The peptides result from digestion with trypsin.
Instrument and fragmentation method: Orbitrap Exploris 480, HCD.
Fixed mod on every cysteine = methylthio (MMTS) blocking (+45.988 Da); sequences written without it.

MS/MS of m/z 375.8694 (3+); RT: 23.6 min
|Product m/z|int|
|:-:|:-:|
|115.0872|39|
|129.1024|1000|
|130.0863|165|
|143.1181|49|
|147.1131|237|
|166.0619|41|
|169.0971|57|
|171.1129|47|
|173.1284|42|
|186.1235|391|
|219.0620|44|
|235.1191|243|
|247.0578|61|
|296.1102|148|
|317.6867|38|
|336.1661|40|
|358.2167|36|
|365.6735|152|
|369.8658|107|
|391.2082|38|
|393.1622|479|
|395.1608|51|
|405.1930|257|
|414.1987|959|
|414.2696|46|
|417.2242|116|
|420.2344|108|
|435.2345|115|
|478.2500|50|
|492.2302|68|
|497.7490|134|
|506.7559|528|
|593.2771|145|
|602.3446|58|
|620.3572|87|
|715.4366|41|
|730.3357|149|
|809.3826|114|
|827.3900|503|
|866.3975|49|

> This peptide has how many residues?
Peptide length = 10 residues.

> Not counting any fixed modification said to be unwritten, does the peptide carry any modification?
The answer is no.

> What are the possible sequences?
IGKPHTVPCK, confident, 99%

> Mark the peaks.
y1-H2O at 129.1024, y1-NH3 at 130.0863, a2 at 143.1181, y1 at 147.1131, b2 at 171.1129, internal GK at 186.1235, internal PC-CO at 219.0620, internal PH at 235.1191, internal PC at 247.0578, y2 at 296.1102, b6++ at 317.6867, internal PHT at 336.1661, b7-H2O++ at 358.2167, y6++ at 365.6735, p-H2O+++ at 369.8658, y3 at 393.1622, y7-H2O++ at 405.1930, y7++ at 414.1987, internal GKPH at 420.2344, internal PHTV at 435.2345, y8++ at 478.2500, y4 at 492.2302, y9-H2O++ at 497.7490, y9++ at 506.7559, y5 at 593.2771, y6 at 730.3357, y7-H2O at 809.3826, y7 at 827.3900

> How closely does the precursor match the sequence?
The calculated value is m/z 375.8684, and the resulting error is +2.6 ppm.

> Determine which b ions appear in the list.
b2 and b6.

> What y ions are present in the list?
y1, y2, y3, y4, y5, y6, y7, y8 and y9.

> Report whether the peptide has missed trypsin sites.
None present.